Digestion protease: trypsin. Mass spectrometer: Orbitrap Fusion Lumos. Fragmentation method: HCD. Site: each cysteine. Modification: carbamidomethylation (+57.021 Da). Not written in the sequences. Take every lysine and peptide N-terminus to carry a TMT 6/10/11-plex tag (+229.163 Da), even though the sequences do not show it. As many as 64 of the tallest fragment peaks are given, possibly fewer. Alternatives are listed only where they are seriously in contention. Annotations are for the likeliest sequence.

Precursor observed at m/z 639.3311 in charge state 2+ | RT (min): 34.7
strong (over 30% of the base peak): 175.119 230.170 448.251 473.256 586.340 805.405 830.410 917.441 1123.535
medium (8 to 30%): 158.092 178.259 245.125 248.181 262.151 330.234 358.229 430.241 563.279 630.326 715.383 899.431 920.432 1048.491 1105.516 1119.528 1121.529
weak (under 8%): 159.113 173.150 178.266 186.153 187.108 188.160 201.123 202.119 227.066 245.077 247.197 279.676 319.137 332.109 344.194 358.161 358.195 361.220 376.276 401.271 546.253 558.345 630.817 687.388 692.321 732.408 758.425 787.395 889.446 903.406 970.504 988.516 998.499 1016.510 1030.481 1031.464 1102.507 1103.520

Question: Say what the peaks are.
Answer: y1 +R (175.119), y2 +S (262.151), y3 +V (361.220), y4 +S (448.251), y5 +D (563.279), y6 +E (692.321), y7 +I (805.405), y8 +D (920.432), b1 +Q (358.229), b2 +D (473.256), b3 +I (586.340), b4 +E (715.383), b5 +D (830.410), b6 +S (917.441), b7 +V (1016.510), y1-NH3 (158.092), y2-NH3 (245.125), y3-NH3 (344.194), y4-H2O (430.241), y5-NH3 (546.253), y7-H2O (787.395), y8-NH3 (903.406), b6-H2O (899.431), b7-H2O (998.499), a1 (330.234), a3 (558.345), a4 (687.388), a6 (889.446), a7 (988.516), parent-H2O²⁺ (630.326), parent-NH3²⁺ (630.817), internal SV-CO (159.113), internal SV (187.108), internal ED-H2O (227.066), internal ED (245.077), internal EDS (332.109), internal DIE (358.161), cleaved tag (230.170)

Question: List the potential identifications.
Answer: QDIEDSVSR
Confidence: very strong
Not ruled out: none found

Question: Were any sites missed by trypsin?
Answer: Zero.

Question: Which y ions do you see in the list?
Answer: y1, y2, y3, y4, y5, y6, y7 and y8.

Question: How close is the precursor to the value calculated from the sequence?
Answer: Calculated m/z 639.3304 implies an error of +1.1 ppm.

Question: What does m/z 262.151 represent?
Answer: m/z 262.151 is labelled y2, which refers to the last 2 residues (SR), charge 1+.